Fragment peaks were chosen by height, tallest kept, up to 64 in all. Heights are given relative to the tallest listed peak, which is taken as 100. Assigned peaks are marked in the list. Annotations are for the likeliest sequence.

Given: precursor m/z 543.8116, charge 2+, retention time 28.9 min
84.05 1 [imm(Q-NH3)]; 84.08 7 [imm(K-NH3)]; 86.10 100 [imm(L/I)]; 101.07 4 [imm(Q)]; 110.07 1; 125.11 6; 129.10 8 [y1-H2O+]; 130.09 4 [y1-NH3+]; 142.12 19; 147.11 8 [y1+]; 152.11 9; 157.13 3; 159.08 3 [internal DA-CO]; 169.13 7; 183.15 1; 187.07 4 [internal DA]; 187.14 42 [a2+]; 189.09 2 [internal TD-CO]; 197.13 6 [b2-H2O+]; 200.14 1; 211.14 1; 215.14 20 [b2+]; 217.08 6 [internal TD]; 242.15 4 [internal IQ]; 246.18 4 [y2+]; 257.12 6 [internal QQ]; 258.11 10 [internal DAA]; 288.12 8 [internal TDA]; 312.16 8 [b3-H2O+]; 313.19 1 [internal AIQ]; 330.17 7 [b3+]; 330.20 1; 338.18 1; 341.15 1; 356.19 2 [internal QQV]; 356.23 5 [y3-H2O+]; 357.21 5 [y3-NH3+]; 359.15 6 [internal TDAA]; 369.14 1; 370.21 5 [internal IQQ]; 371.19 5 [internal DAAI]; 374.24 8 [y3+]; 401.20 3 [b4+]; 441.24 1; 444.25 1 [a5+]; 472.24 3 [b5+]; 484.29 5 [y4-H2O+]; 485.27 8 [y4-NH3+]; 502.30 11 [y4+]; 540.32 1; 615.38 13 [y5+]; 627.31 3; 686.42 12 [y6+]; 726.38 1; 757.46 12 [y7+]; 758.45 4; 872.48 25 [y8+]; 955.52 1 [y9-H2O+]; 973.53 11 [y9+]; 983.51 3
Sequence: LTDAAIQQVK
Confidence: 99%
Not ruled out: n/a
Modified residues: none
Elemental formula: C47H83N13O16
Calculated monoisotopic mass: 1085.6081 Da
Mass error: +0.5 ppm
Matched intensity: 86%
Backbone bonds with an ion: 9 of 9
Observed mass: 1085.609 Da

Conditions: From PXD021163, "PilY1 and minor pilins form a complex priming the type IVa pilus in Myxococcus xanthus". The sample originates from Myxococcus xanthus DK 1622. The sample: strain: DK1622 derivative. Protein digestion was performed with trypsin. Which instrument? Q Exactive.